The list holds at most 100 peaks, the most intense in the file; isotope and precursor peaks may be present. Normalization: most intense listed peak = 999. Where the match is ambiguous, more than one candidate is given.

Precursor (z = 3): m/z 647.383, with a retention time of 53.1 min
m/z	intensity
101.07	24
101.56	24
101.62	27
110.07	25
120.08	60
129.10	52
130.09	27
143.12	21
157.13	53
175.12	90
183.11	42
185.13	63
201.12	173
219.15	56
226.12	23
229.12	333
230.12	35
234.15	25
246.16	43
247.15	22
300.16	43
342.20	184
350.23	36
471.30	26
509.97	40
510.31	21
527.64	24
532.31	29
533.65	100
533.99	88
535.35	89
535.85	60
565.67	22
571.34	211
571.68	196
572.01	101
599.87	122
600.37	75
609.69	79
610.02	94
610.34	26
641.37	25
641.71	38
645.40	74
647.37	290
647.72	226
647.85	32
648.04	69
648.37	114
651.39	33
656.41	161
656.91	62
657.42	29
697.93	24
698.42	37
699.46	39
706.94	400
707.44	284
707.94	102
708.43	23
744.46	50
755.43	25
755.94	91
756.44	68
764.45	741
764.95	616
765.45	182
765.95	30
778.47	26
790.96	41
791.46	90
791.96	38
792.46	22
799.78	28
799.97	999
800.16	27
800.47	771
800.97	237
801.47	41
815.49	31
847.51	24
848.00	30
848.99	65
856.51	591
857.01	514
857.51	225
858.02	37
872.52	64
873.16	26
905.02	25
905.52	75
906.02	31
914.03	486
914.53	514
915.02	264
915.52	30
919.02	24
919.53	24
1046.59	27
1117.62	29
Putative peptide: LDLADTLEKIEAALIRR
Confidence: 99%
Runners-up: -
PTMs: none
Elemental formula: C85H150N24O27
Calculated monoisotopic mass: 1939.1102 Da
Intensity explained: 84%
Backbone bonds with an ion: 11 of 16
Source protein: Sigma-54 dependent transcriptional regulator/response regulator (DVU_3220, Q725H6)
Precursor neutral mass: 1939.127 Da
Explained peaks:
- y1, 175.12
- y6, 699.46
- y6(2+), 350.23
- y8(2+), 471.30
- y9(2+), 535.35
- y10(2+), 599.87
- y11(2+), 656.41
- y12(2+), 706.94
- y13(2+), 764.45
- y14(2+), 799.97
- y14(3+), 533.65
- y15(2+), 856.51
- y15(3+), 571.34
- y16(2+), 914.03
- y16(3+), 609.69
- b2, 229.12
- b3, 342.20
- y12-H2O(2+), 697.93
- y12-NH3(2+), 698.42
- y13-NH3(2+), 755.94
- y14-H2O(2+), 790.96
- y14-NH3(2+), 791.46
- y15-H2O(2+), 847.51
- y15-NH3(2+), 848.00
- y16-H2O(2+), 905.02
- y16-NH3(2+), 905.52
- a2, 201.12
- prec-H2O(3+), 641.37
- prec-NH3(3+), 641.71
- int(LA-CO), 157.13
- int(LA), 185.13
- int(DLA), 300.16
- b2 M+1, 230.12
- y14(3+) M+1, 533.99
- y9(2+) M+1, 535.85
- y15(3+) M+1, 571.68
- y15(3+) M+2, 572.01
- y10(2+) M+1, 600.37
- y16(3+) M+1, 610.02
- y11(2+) M+1, 656.91
- y11(2+) M+2, 657.42
- y12(2+) M+1, 707.44
- y12(2+) M+2, 707.94
- y13(2+) M+1, 764.95
- y13(2+) M+2, 765.45
- y13(2+) M+3, 765.95
- y14-NH3(2+) M+1, 791.96
- y14-NH3(2+) M+2, 792.46
- y14(2+) M+1, 800.47
- y14(2+) M+2, 800.97
- y14(2+) M+3, 801.47
- y15(2+) M+1, 857.01
- y15(2+) M+2, 857.51
- y15(2+) M+3, 858.02
- y16-NH3(2+) M+1, 906.02
- y16(2+) M+1, 914.53
- y16(2+) M+2, 915.02
- y16(2+) M+3, 915.52
Likely co-fragmented peptide: VFPGALLQASSGAVLQAVSK, charge 3, m/z 648.37; its peaks: y2 234.15, b2 247.15, y5 532.31, y6 645.40, y9 872.52, y11 1046.59, y12 1117.62

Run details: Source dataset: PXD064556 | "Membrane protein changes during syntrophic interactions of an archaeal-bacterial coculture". Species in the dataset: Nitratidesulfovibrio vulgaris str. Hildenborough and Methanococcus maripaludis S2. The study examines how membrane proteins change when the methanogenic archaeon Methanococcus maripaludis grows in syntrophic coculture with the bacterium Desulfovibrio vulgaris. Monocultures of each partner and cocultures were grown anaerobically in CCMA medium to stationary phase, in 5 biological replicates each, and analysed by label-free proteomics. Sample details: material: whole cells; medium: CCMA medium, anaerobic, 37 °C; time: stationary phase. Digest: trypsin. Spectra from Orbitrap Exploris 480, fragmentation method HCD.